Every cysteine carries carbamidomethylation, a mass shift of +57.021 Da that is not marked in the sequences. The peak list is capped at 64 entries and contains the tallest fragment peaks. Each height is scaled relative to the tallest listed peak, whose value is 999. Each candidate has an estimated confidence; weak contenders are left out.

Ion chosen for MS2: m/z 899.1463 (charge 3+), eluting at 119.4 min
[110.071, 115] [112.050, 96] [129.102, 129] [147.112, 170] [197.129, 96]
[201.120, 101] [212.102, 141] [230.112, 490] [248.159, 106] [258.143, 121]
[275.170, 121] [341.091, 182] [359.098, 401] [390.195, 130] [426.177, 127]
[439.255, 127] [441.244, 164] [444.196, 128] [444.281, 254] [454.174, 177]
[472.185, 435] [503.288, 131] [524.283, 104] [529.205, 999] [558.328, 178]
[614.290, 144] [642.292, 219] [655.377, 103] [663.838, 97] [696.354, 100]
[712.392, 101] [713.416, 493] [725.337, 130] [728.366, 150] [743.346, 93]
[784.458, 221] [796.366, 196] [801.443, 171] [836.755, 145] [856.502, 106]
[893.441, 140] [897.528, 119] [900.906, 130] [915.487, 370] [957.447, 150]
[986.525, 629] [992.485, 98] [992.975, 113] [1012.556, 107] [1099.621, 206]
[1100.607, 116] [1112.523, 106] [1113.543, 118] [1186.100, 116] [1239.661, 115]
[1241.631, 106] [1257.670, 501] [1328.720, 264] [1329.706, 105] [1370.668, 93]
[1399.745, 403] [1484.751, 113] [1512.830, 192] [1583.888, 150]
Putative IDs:
  [Gln->pyro-Glu]-QCSLGITAGQLAIAAGTIANSGVNPVTK (0.90)
Elemental formula: C115H195N33O39S
Mass error: +5.9 ppm
Bond coverage: 18 of 27
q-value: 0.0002
Stretches of unproven order: Q1-S3, A8-L11, G16-T17, S21-V23, P25-V26
Assigned peaks: {"147.112": "y1 +K", "248.159": "y2 +T", "444.281": "y4 +PV", "558.328": "y5 +N", "801.443": "y8 +SGV", "915.487": "y9 +N", "986.525": "y10 +A", "1099.621": "y11 +I", "1257.670": "y13 +GT", "1328.720": "y14 +A", "1399.745": "y15 +A", "1512.830": "y16 +I", "1583.888": "y17 +A", "359.098": "b3 +[Gln->pyro-Glu]-QCS", "472.185": "b4 +L", "529.205": "b5 +G", "642.292": "b6 +I", "743.346": "b7 +T", "1112.523": "b11", "129.102": "y1-H2O", "1239.661": "y13-H2O", "341.091": "b3-H2O", "454.174": "b4-H2O", "725.337": "b7-H2O", "796.366": "b8-H2O", "197.129": "int. PV", "212.102": "int. NP", "230.112": "int. TAG", "258.143": "int. SLG"}
Further peaks fit a co-eluting peptide: TSHEIQKIEM[Oxidation]LENDDLAPLIDQK, charge 3, m/z 899.45; its peaks: y2 275.170, y3 390.195, y6 713.416, y7 784.458, y11 1241.631, y12 1370.668

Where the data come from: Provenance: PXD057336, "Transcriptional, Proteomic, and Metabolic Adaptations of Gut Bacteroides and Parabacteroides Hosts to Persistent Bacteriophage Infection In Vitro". Enzyme: trypsin. How were the spectra acquired? On Orbitrap Exploris 480, using HCD.